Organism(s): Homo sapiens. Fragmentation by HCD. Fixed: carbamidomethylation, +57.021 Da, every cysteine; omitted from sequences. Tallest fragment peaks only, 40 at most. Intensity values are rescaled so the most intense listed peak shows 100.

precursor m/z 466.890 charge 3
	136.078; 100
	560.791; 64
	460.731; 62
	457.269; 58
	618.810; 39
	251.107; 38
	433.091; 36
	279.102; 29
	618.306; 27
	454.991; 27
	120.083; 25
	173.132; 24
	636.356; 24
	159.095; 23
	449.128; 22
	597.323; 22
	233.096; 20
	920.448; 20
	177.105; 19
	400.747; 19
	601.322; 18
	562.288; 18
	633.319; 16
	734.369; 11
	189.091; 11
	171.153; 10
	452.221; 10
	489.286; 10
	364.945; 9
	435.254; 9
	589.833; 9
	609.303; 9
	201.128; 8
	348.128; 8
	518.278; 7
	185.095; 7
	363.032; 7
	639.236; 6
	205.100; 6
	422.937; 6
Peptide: YDSIWTAHSYR
Reliability: 0.99
Modifications: none | Elemental formula: C64H87N17O19 | Theoretical neutral mass: 1397.6364 Da | Share of listed intensity explained: 56% | From protein: Rho guanine nucleotide exchange factor 7 (ARHGEF7, Q14155) | Order not fixed by the main ion series: S3-I4, H8-R11
Fragment matches: 136.08 is immonium Y; 159.10 is immonium W; 173.13 is int(SI-CO); 201.13 is int(SI); 251.11 is a2; 279.10 is b2; 348.13 is b3-H2O; 452.22 is y7-NH3++; 460.73 is y7++; 560.79 is y9++; 562.29 is y4; 609.30 is y10-H2O++; 618.31 is y10++; 618.81 is y10++ isotope; 633.32 is y5; 734.37 is y6; 920.45 is y7